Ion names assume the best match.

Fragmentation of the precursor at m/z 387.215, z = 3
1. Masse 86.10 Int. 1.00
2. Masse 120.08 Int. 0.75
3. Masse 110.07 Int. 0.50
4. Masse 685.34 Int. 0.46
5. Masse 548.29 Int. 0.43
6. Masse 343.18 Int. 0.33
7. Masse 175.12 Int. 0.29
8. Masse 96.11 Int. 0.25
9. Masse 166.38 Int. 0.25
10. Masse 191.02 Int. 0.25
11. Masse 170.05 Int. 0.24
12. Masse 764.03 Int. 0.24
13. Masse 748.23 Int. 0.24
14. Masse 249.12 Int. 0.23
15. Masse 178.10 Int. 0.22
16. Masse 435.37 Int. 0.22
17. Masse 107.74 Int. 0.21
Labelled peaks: y1 +R 175.12; y4 +ELM 548.29; y5 +H 685.34; y5²⁺ 343.18; internal-FT 249.12; L/I immonium 86.10; H immonium 110.07; F immonium 120.08
Putative peptide: LFTIHELMR
Match probability: 0.90
Modifications: none | Formula: C53H86N14O13S | Explained intensity: 65% | Source protein: PCI domain-containing protein (ASPBRDRAFT_114670, A0A1L9V2S8) | Species: Aspergillus brasiliensis | Measured neutral mass: 1158.623 Da

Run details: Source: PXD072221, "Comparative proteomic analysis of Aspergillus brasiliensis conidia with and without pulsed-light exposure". Species of origin: Aspergillus brasiliensis CBS 101740. Sample details: strain: CBS 101740; material: conidia; treatment: pulsed light; dose: 1.24 J/cm2. The proteins had been digested by trypsin. Tandem mass spectra were obtained on Q Exactive HF.